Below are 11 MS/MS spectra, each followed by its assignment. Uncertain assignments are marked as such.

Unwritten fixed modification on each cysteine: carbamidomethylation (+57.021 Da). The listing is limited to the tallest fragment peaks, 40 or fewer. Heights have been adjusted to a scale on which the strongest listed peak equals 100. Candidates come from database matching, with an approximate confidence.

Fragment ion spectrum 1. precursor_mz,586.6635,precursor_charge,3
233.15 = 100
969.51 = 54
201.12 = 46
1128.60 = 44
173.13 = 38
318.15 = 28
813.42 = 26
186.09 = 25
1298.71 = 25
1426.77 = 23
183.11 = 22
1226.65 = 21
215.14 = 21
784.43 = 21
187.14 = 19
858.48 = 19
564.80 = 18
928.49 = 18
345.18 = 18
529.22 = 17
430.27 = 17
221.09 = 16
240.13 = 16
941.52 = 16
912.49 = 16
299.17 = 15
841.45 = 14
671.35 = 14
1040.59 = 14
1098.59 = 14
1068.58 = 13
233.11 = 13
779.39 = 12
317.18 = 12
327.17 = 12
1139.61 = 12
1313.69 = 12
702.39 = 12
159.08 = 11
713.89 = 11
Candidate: LSSGLGVTRQELGQVTL - 0.90
Ions assigned:
ion	m/z
a2	173.13
b2-H2O	183.11
int. GQ	186.09
b2	201.12
y2-H2O	215.14
y2	233.15
int. LGQ	299.17
a4	317.18
b4-H2O	327.17
b4	345.18
b11++	564.80
b14++	713.89
b11	1128.60
b13	1298.71
b14	1426.77

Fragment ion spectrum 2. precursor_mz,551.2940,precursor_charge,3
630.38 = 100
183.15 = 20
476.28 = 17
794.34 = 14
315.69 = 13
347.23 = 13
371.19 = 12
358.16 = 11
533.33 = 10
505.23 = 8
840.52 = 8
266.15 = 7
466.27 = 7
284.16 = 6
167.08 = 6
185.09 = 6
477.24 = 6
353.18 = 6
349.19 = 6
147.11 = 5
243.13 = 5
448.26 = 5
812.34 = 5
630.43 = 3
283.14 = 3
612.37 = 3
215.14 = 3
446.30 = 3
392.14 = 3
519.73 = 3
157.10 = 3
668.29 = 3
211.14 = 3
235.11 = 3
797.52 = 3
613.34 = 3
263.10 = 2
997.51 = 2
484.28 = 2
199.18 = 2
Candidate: LEDFYGSPIPSVSLK - 0.99
Ions assigned:
ion	m/z
y1	147.11
int. SP-CO	157.10
int. SP-H2O	167.08
int. PI-CO	183.15
int. SP	185.09
int. PI	211.14
a2	215.14
int. DF-CO	235.11
b2	243.13
int. DF	263.10
int. PSV-H2O	266.15
int. PSV	284.16
y6++	315.69
y3	347.23
b3	358.16
int. PSVS	371.19
int. EDF	392.14
y4	446.30
a4	477.24
y10-NH3++	484.28
b4	505.23
y5	533.33
y6-H2O	612.37
y6	630.38
b5	668.29
b7-H2O	794.34
b7	812.34
y8	840.52

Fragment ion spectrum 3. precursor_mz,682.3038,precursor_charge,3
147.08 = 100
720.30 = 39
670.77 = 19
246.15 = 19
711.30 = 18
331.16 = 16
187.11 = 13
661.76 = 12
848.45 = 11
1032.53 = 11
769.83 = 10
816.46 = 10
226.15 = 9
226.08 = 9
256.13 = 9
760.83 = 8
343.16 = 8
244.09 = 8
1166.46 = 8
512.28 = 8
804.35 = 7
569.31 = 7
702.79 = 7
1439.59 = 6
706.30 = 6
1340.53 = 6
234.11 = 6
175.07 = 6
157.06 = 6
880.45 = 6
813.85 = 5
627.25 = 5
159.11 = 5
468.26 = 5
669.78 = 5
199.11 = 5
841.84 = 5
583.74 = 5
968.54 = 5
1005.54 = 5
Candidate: PSVASM[+15.9949]DKSSCCIVATSTQ - 0.60; alternatively something unlisted - 0.40
Ions assigned:
ion	m/z
y1	147.08
int. SS-H2O	157.06
int. SV-CO	159.11
int. SS	175.07
int. SV	187.11
int. DKS	331.16
b11++	583.74
b13-H2O++	711.30
b13++	720.30
b14-H2O++	760.83
b14++	769.83
b11	1166.46
b13	1439.59

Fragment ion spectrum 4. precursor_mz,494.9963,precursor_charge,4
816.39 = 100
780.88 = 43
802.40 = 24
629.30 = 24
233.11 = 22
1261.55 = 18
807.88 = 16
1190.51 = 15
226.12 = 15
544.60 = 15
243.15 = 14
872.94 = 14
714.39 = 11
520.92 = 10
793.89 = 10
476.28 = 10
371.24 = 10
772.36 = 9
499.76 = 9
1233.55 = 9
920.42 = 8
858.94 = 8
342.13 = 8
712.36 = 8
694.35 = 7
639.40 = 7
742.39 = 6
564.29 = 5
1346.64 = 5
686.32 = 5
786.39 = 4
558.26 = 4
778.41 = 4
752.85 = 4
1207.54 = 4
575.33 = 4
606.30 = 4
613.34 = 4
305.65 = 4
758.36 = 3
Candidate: KNKPEDYQGGRTGEAIVD - 0.90
Ions assigned:
ion	m/z
b2-NH3	226.12
y2	233.11
b2	243.15
int. PED	342.13
b3	371.24
b14+++	520.92
b15+++	544.60
b6-H2O	694.35
b6	712.36
b14-NH3++	772.36
b14++	780.88
b15-NH3++	807.88
b15++	816.39
b16++	872.94

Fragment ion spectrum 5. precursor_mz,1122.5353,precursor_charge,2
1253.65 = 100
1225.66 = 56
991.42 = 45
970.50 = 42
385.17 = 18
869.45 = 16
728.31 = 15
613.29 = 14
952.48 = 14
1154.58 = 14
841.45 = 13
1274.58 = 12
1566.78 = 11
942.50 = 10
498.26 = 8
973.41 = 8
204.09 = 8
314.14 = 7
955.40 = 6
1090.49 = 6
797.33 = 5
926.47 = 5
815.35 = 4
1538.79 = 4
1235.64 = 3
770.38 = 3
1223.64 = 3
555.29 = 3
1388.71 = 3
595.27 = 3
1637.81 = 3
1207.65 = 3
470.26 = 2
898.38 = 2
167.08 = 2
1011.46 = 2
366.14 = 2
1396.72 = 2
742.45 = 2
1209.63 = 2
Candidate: APETRSQVTPSVPSEALDDSTG - 0.90
Ions assigned:
ion	m/z
int. PSE	314.14
int. PSEA	385.17
int. PSEAL	498.26
b5	555.29
int. PSEALD	613.29
b7	770.38
a8	841.45
b8	869.45
a9	942.50
b9-H2O	952.48
b9	970.50
y10-H2O	973.41
y10	991.42
y11	1090.49
b11	1154.58
a12	1225.66
b12-H2O	1235.64
b12	1253.65
y13	1274.58
a15	1538.79
b15	1566.78
b16	1637.81

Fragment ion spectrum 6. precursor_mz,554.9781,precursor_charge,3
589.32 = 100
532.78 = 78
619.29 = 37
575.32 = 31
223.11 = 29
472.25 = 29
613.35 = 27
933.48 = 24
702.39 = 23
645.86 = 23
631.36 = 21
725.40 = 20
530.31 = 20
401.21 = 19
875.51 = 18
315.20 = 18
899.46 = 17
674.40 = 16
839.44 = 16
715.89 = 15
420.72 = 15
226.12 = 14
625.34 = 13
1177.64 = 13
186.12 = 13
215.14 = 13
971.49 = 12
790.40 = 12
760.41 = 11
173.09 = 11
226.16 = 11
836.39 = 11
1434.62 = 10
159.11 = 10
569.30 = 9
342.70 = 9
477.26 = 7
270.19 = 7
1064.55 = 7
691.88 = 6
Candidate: LGKASSAHSPQLIASVP - 0.90
Ions assigned:
ion	m/z
y2	215.14
b11++	532.78
b12++	589.32
b13++	645.86
b15-H2O++	715.89
b9	839.44
b11	1064.55
b12	1177.64

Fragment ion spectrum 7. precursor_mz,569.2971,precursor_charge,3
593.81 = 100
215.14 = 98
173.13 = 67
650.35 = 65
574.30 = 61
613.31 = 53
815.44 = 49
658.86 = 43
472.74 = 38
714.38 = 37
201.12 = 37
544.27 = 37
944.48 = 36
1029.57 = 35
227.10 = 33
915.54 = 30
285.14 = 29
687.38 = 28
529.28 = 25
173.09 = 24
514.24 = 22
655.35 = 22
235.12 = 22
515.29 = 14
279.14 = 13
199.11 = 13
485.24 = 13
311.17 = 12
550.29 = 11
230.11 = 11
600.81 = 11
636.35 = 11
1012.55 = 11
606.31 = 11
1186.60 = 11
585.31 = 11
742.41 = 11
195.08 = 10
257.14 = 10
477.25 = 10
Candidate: VTQFHPPHIEIQM[+15.9949]L - 0.99
Ions assigned:
ion	m/z
a2	173.13
b2	201.12
y2-CH4SO	215.14
int. TQ	230.11
int. HP	235.12
int. FH-CO	257.14
y2	279.14
int. FH	285.14
b3-H2O	311.17
b8++	472.74
int. TQFH	514.24
b9++	529.28
int. PPHIE	574.30
a5	585.31
b10++	593.81
b5	613.31
b11++	650.35
int. PPHIEI	687.38
b12++	714.38
b8	944.48
y9-CH4SO	1029.57
b10	1186.60

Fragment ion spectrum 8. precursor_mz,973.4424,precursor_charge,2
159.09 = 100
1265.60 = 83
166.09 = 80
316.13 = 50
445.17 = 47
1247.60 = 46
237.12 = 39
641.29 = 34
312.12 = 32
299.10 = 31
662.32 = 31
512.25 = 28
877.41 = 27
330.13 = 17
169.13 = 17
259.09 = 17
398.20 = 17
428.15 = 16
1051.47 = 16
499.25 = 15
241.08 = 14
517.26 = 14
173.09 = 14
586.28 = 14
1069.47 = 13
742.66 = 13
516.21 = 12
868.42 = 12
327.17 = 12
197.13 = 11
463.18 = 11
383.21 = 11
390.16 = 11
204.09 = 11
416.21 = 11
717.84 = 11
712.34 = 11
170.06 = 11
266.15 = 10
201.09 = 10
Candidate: ESKATYSTNSPVWEEAF - 0.90
Ions assigned:
ion	m/z
imm(W)	159.09
y1	166.09
int. PV-CO	169.13
int. AT	173.09
int. PV	197.13
int. EA	201.09
y2	237.12
int. EE-H2O	241.08
int. EE	259.09
int. EEA-H2O	312.12
int. WE	316.13
b3-H2O	327.17
int. EEA	330.13
int. PVW	383.21
int. STNS	390.16
b4-H2O	398.20
b4	416.21
int. WEE	445.17
b5-H2O	499.25
int. PVWE	512.25
int. WEEA	516.21
b5	517.26
int. PVWEE	641.29
b6-H2O	662.32
b13-NH3++	717.84
y7	877.41
b10-H2O	1051.47
b10	1069.47
b12-H2O	1247.60
b12	1265.60

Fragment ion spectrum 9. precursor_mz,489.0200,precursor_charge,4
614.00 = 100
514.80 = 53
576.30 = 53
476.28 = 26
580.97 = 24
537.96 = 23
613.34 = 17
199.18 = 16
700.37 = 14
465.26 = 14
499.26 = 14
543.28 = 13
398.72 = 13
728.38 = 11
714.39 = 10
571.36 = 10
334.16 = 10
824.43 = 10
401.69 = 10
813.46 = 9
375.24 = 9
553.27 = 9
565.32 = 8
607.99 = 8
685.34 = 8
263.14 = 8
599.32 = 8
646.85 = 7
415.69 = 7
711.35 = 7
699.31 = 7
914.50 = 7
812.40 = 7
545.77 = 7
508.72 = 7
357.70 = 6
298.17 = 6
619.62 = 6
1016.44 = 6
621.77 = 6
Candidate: ILDRYYTPTISRERAV - 0.90
Ions assigned:
ion	m/z
a2	199.18
y9++	514.80
y13+++	537.96
y10++	565.32
y14+++	576.30
y5-NH3	613.34
y15+++	614.00
y11++	646.85
y6-NH3	700.37
y12++	728.38
y7-NH3	813.46
b6	824.43
y8-NH3	914.50

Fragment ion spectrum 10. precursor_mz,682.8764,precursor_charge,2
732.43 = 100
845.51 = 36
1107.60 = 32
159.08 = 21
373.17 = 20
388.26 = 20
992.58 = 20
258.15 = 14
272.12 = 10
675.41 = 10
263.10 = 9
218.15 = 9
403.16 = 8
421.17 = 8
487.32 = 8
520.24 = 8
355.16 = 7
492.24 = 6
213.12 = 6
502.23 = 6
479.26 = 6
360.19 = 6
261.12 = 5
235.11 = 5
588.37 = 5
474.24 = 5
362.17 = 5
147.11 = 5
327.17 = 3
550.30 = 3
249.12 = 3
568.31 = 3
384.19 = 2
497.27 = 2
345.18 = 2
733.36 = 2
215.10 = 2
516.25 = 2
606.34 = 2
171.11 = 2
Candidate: TGVDFIGSTVGLAK - 0.99
Ions assigned:
ion	m/z
y1	147.11
b2	159.08
int. IG	171.11
int. VD	215.10
y2	218.15
int. DF-CO	235.11
b3	258.15
int. DF	263.10
int. GVD	272.12
a4	345.18
b4-H2O	355.16
int. VDF	362.17
b4	373.17
y4	388.26
y5	487.32
a5	492.24
b5-H2O	502.23
b5	520.24
y6	588.37
y7	675.41
y8	732.43
y9	845.51
y10	992.58
y11	1107.60

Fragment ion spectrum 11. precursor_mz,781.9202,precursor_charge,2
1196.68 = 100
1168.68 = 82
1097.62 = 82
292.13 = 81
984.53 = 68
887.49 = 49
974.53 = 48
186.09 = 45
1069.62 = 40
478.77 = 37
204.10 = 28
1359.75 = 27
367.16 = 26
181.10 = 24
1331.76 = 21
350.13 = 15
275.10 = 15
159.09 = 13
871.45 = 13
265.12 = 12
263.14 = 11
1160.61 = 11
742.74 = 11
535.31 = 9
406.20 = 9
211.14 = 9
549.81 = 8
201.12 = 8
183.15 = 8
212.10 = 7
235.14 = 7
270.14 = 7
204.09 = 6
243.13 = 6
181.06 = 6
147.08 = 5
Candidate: IEFRGPNGLLVYQG - 0.90
Ions assigned:
ion	m/z
y2-H2O	186.09
y2	204.10
b2	243.13
y3-NH3	350.13
y3	367.16
b8	871.45
b9	984.53
a10	1069.62
b10	1097.62
a11	1168.68
b11	1196.68
a12	1331.76
b12	1359.75

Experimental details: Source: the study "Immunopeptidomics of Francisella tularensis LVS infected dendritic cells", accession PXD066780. MHC-II (I-Ab) complexes were immunoprecipitated with Y-3P antibody, acid-eluted and cleaned by SCX and C18 solid-phase extraction. Bacterial pellets were lysed in SDC and digested with Lys-C/trypsin. Nano-LC C18 reversed phase with positive-mode HCD DDA on a Q Exactive. These peptides were analyzed without prior protease digestion. Instrument = Q Exactive.